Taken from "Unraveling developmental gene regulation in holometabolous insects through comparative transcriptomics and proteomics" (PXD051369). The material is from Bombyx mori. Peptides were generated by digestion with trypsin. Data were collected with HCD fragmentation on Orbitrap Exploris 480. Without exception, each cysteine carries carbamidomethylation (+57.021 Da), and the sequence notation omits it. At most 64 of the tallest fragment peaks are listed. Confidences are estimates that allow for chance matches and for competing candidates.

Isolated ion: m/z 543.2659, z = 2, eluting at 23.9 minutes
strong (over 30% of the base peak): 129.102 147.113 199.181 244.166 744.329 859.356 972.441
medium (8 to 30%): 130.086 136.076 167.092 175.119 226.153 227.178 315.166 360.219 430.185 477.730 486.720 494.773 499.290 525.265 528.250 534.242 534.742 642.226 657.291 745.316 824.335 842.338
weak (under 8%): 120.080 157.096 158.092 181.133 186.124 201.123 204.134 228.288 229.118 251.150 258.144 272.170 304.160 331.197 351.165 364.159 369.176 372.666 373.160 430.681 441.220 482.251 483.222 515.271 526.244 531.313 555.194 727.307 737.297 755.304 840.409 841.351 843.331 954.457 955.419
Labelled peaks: {"158.09": "y1-NH3", "175.12": "y1", "199.18": "a2", "201.12": "internal LD-CO", "227.18": "b2", "229.12": "internal LD", "304.16": "y2", "364.16": "y6-NH3^2", "372.67": "y6^2", "430.19": "y7^2", "441.22": "y3", "486.72": "y8^2", "528.25": "y4", "534.74": "prec-NH3^2", "657.29": "y5", "727.31": "y6-NH3", "744.33": "y6", "841.35": "y7-H2O", "842.34": "y7-NH3", "859.36": "y7", "955.42": "y8-NH3", "972.44": "y8"}
Best match: ILDSESHER, confident, 99%
Calculated mass: 1084.5149 Da
Mass error: +2.2 ppm
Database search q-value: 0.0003
Protein match: TOG domain-containing protein (A0A8R2LZP2)
Location: 393-401
Protein's organism: Bombyx mori
Measured neutral mass: 1084.517 Da
Order taken from the database: none